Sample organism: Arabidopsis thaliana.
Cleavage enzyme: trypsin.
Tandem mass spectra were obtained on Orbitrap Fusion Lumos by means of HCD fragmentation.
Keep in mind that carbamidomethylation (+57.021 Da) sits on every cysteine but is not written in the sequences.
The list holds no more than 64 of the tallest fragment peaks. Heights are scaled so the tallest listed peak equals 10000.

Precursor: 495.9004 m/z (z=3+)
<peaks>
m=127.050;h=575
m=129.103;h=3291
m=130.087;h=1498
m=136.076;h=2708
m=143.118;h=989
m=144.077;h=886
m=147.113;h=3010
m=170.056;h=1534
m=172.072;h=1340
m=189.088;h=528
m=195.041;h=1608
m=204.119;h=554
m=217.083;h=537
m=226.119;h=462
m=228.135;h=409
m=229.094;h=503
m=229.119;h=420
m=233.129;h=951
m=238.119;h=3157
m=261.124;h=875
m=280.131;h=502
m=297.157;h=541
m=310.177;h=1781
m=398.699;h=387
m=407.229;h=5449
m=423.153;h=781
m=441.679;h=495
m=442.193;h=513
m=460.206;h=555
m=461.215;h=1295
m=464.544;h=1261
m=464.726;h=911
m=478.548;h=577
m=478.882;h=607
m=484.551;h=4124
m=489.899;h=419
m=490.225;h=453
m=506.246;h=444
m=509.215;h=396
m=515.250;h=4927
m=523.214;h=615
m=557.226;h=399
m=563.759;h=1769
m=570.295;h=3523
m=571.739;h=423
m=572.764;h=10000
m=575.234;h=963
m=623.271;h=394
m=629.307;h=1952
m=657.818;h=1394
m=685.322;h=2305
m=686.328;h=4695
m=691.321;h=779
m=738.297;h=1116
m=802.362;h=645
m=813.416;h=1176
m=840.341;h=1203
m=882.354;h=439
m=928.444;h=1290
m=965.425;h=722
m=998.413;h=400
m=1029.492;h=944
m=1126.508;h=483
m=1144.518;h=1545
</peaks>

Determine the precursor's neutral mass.
1484.679 Da, from (m/z − 1.00728) × 3.

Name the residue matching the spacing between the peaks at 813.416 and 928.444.
The separation is 115.028, consistent with aspartate (D) at residue mass 115.027.

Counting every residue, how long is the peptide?
It contains 13 residues.

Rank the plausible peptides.
  NGGIDTDKDYPYK (high, 99%)

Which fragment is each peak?
y1 147.11
y2 310.18
y3 407.23
y3++ 204.12
y4 570.30
y5 685.32
y6 813.42
y7 928.44
y7++ 464.73
y8 1029.49
y8++ 515.25
y9 1144.52
y9++ 572.76
y10++ 629.31
y11++ 657.82
y12++ 686.33
b2 172.07
b3 229.09
y1-H2O 129.10
y1-NH3 130.09
y6-NH3++ 398.70
y8-H2O++ 506.25
y9-H2O 1126.51
y9-H2O++ 563.76
a2 144.08
p-H2O+++ 489.90
p-NH3+++ 490.23
int DT-CO 189.09
int DT 217.08
int GGI 228.14
int ID 229.12
int YP-CO 233.13
int YP 261.12
int DTDK 460.21
Imm-Y 136.08